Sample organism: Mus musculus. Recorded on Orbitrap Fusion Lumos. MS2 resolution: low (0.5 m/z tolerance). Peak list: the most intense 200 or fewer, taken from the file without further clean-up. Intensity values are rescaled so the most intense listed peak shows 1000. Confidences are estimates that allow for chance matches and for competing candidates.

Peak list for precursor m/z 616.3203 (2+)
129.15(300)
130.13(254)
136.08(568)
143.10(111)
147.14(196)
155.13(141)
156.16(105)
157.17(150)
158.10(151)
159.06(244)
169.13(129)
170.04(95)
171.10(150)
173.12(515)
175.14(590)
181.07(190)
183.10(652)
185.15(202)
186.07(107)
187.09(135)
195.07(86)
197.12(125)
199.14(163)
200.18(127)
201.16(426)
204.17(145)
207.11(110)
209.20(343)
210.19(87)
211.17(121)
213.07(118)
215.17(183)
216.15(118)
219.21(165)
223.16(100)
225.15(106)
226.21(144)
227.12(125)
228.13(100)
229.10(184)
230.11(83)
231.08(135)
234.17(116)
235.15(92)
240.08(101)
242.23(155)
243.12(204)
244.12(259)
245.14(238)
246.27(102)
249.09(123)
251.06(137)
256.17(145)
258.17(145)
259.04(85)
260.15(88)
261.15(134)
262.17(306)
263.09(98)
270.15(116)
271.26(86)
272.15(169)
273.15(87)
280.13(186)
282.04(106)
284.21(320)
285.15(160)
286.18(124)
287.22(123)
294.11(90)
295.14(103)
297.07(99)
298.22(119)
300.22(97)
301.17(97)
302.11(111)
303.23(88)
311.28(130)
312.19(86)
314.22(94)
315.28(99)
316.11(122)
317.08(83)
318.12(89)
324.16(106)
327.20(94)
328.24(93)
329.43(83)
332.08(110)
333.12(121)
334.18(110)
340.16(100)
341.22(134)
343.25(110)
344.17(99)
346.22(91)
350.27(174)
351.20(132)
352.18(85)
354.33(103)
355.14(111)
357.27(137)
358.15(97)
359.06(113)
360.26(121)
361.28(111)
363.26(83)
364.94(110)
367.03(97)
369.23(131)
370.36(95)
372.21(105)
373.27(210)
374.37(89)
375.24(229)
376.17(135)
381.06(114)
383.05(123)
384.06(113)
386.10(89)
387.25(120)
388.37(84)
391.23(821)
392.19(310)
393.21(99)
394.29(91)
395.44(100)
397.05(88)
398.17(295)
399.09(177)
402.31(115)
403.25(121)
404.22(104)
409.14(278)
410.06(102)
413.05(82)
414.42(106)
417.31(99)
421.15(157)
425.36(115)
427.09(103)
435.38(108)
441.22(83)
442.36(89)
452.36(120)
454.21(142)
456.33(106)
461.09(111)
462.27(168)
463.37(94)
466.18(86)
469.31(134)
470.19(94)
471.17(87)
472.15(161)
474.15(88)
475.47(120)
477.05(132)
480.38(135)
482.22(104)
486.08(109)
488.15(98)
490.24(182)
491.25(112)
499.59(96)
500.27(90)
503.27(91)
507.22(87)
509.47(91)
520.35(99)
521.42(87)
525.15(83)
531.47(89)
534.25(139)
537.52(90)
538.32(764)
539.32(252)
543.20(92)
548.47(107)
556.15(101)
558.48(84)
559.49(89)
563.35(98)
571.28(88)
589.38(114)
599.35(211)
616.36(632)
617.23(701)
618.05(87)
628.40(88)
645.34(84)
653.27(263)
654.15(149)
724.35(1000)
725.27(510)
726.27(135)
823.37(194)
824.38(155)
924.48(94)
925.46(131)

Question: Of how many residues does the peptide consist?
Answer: 11 residues.

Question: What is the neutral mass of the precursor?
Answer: 1230.626 Da = 2 × (m/z − 1.00728).

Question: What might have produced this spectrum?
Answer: (-17.03)-QPVTVADYISR 99%

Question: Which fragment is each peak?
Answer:
ion	m/z
y6	724.35
b4-H2O	391.23
y4	538.32
y1	175.14
Imm-Y	136.08
y6 isotope	725.27
b2	209.20
b4-H2O isotope	392.19
y2	262.17
b4	409.14
y5	653.27
y4 isotope	539.32
y3	375.24
y7	823.37
a2	181.07
a3	280.13
b5-H2O	490.24
y5 isotope	654.15
b4 isotope	410.06
y8	924.48

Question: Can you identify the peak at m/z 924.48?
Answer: The peak at m/z 924.48 belongs to y8, i.e. the last 8 residues (TVADYISR), charge 1+.

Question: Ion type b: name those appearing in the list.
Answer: b2 and b4.

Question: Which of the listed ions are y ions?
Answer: y1, y2, y3, y4, y5, y6, y7 and y8.

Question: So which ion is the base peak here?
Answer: mz=724.35; ion=y6; description=the last 6 residues (ADYISR), charge 1+